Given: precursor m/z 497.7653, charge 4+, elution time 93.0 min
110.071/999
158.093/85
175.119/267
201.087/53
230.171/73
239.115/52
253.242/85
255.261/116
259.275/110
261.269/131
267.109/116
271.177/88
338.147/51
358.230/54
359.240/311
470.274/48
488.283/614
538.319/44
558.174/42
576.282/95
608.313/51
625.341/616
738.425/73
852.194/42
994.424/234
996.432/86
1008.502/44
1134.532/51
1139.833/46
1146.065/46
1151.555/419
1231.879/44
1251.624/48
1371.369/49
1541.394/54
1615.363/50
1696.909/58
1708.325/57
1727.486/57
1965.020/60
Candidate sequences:
1. [TMT6plex]-QYREETDVIHEALR (near certain)
PTMs: a TMT 6/10/11-plex tag on the N-terminus
Share of listed intensity explained: 73%
Bonds covered: 7 of 13
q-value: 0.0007
Protein: Rootletin (MGAL_10B030738, A0A8B6DTX0)
Residues: 485-498
Organism: Mytilus galloprovincialis
Assignments: y1 (175.119); y3 (359.240); y4 (488.283); y5 (625.341); y6 (738.425); b1 (358.230); b7 (1151.555); b7++ (576.282); y1-NH3 (158.093); y2-NH3 (271.177); y4-H2O (470.274); y5-NH3 (608.313); b7-NH3 (1134.532); EA internal (201.087); HE-CO internal (239.115); HE internal (267.109); HEA internal (338.147); H immonium (110.071); cleaved tag (230.171)

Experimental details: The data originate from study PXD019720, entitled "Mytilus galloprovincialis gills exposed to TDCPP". Source species: Mytilus galloprovincialis. Sample details: run type: fraction series; material: gills; mixed conditions: control, solvent control (acetone) and TDCPP 10 µg/L at 7 and 28 days; extract: high pH reversed-phase peptide fraction; fraction: fraction 1. The proteins underwent trypsin digestion. Analysis was carried out on LTQ Orbitrap Elite.